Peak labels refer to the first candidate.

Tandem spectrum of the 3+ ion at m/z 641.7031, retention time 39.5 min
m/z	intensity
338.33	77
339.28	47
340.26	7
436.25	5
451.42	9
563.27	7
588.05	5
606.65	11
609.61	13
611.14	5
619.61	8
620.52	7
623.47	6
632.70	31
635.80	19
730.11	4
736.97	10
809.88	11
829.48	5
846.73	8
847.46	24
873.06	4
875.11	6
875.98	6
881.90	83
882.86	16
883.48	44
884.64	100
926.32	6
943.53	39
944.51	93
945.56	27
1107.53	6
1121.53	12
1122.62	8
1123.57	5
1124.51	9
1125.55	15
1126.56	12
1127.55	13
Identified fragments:
  883.48 y2
  635.80 p-H2O+++
  1125.55 y4
  1126.56 y4 isotope
  736.97 b7++
  451.42 y1
  563.27 y4++
  926.32 b5
  730.11 y7++
Shortlist: {"(tmtpro)-C(cam)FGEQNK(tmtpro)K(tmtpro)": "fairly confident"}
Elemental formula: C66[13C]21H142N16[15N]6O23S
Theoretical neutral mass: 1922.0866 Da
Explained intensity: 15%
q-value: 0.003
Taxon: Homo sapiens
Measured neutral mass: 1922.087 Da
Stretches of unproven order: F2-E4

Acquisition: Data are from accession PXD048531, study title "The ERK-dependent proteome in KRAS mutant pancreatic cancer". Material from Homo sapiens was analysed. Recorded for this sample: material: cultured cells; health: pancreatic ductal adenocarcinoma (KRAS mutant); extract: total peptides (global proteome); multiplexed conditions: SCH772984 1 uM vs vehicle (DMSO), 1 h and 24 h; fraction: 16. Protein cleavage by trypsin. Peptides were fragmented with CID and the spectra were recorded on Orbitrap Fusion Lumos. The fragment scans are low resolution (about ±0.5 m/z).